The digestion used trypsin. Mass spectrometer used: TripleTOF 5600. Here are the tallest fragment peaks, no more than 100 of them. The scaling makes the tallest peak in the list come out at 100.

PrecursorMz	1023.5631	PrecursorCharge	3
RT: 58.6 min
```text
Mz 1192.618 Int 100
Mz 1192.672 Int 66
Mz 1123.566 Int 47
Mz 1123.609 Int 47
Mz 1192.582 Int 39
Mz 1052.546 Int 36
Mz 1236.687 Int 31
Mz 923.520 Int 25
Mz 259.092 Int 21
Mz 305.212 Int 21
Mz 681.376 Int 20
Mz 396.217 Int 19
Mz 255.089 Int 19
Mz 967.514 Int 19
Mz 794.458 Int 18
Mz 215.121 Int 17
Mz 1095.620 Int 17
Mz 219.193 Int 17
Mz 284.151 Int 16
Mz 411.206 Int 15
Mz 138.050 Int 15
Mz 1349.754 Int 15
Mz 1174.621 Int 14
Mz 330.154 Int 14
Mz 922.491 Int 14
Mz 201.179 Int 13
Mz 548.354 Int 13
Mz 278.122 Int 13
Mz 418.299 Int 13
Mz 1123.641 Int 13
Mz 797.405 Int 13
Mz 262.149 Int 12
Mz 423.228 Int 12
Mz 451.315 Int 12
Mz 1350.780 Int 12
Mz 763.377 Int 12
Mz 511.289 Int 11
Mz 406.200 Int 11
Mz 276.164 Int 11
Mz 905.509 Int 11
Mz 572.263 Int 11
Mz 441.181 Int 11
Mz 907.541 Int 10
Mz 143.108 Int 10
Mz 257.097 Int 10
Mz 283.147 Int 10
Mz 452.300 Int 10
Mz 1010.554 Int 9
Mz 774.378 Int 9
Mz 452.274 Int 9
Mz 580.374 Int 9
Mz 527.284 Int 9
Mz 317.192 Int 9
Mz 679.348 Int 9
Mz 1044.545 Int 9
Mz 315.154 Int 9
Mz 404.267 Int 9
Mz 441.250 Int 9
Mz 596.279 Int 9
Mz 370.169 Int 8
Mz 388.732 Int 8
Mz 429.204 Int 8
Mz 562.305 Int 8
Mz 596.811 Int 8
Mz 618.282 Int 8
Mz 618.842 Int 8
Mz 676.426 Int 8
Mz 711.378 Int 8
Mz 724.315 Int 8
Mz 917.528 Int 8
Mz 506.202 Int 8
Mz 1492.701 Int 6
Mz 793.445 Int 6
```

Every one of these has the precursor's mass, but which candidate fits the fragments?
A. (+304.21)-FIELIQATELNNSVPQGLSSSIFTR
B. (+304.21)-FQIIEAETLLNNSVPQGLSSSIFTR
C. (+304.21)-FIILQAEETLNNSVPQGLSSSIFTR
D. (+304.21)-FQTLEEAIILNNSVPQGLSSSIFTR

Best fit: D
Matched b and y ions by option: 8 for A, 9 for B, 8 for C and 14 for D.

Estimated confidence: 99%
Fragment annotation: 276.164 y2, 305.212 tag ion, 396.217 PQGL internal, 406.200 y3-NH3, 423.228 y3, 429.204 LNNS internal, 452.274 b1, 596.811 y11(2+), 681.376 b3, 794.458 b4, 797.405 y7, 905.509 b5-H2O, 923.520 b5, 967.514 y9, 1052.546 b6, 1123.609 b7, 1174.621 y11-H2O, 1192.618 y11, 1236.687 b8, 1349.754 b9